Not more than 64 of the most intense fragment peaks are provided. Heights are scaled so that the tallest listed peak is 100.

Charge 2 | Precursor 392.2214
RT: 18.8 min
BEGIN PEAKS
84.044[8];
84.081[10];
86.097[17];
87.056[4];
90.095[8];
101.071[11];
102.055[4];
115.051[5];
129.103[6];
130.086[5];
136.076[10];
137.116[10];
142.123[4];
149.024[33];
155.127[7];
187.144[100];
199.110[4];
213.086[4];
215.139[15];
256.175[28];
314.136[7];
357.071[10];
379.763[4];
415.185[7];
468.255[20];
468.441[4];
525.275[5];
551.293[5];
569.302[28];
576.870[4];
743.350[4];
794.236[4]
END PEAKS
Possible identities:
1. TITPDTK[Label:13C(6)15N(2)], secure
Calculated mass: 782.4265 Da; Bond coverage: 4 of 6; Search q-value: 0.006; Source protein: Msx2-interacting protein (SPEN, Q96T58); Location: 1439-1445; Neutral mass: 782.428 Da
Identified fragments: 155.127 y1, 256.175 y2, 468.255 y4, 569.302 y5, 215.139 b2, 137.116 y1-H2O, 551.293 y5-H2O, 187.144 a2, 199.110 TP internal, 213.086 PD internal, 314.136 TPD internal, 415.185 TPDT internal, 86.097 imm(L/I)

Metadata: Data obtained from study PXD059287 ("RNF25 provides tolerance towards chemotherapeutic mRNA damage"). The sample material stems from Homo sapiens. Recorded for this sample: strain: HAP1; material: cells; dose: 5 µM; time: 4 hours; extract: diGly (ubiquitin remnant) peptide enrichment. Proteolysis was carried out with trypsin. Fragmentation was carried out by HCD, with Q Exactive Plus as the instrument.